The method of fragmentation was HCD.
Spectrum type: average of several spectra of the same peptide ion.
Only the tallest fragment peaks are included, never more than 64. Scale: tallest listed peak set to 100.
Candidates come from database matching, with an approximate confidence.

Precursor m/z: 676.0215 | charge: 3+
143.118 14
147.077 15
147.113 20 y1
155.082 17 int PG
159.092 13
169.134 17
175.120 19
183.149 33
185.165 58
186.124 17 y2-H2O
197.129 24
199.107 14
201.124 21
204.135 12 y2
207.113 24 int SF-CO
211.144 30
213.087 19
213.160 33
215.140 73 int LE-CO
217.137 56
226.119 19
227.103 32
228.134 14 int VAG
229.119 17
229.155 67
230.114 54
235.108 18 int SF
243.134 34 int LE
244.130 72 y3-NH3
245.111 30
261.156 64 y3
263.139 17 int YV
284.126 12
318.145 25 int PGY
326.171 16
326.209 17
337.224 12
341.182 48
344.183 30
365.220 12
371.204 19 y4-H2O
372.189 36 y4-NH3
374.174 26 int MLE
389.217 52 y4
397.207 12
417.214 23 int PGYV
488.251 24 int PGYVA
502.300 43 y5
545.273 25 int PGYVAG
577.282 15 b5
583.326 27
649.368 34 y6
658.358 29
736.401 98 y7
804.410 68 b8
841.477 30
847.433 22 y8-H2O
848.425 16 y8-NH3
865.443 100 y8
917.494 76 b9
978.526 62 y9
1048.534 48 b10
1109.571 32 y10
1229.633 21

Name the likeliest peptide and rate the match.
{"KMPGYVAGIMLESFLQGGK": 0.99}

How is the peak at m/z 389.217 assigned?
The annotation at m/z 389.217 is y4, which stands for the last 4 residues (QGGK), charge 1+.